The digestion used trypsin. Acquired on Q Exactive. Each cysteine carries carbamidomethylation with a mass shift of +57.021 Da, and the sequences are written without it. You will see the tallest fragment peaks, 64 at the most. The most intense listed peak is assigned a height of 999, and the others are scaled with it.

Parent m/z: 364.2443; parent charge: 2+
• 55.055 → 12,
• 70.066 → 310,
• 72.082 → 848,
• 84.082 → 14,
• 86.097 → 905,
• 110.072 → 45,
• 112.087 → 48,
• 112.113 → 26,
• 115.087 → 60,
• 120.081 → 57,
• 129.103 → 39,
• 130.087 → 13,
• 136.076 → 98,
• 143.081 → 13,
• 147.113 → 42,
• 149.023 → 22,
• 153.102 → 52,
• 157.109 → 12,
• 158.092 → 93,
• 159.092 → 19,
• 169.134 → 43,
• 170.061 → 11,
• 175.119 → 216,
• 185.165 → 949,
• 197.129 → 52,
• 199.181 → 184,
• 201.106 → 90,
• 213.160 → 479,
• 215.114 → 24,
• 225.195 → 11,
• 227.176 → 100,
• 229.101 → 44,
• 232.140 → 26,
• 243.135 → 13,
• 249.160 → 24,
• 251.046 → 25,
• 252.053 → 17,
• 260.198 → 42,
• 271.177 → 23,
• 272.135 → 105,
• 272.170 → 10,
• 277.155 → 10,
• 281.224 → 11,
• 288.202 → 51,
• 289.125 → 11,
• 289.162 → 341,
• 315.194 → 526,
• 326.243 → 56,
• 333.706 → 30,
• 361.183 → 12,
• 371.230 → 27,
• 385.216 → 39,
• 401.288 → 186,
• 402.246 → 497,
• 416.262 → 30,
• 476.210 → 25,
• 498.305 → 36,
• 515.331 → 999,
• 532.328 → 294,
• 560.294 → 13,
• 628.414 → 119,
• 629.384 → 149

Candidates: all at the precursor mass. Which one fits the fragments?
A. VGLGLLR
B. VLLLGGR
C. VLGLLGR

Which one? B, VLLLGGR. Matched b and y ion counts: 4 for A, 8 for B and 5 for C.

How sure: secure, 98%
Peak assignments: 175.119 [y1 +R] | 232.140 [y2 +G] | 289.162 [y3 +G] | 402.246 [y4 +L] | 515.331 [y5 +L] | 628.414 [y6 +L] | 213.160 [b2 +VL] | 326.243 [b3 +L] | 157.109 [y1-H2O] | 158.092 [y1-NH3] | 215.114 [y2-NH3] | 272.135 [y3-NH3] | 385.216 [y4-NH3] | 498.305 [y5-NH3] | 185.165 [a2] | 199.181 [int LL-CO] | 227.176 [int LL] | 72.082 [immonium V] | 86.097 [immonium L/I] | 112.087 [immonium R-NH3]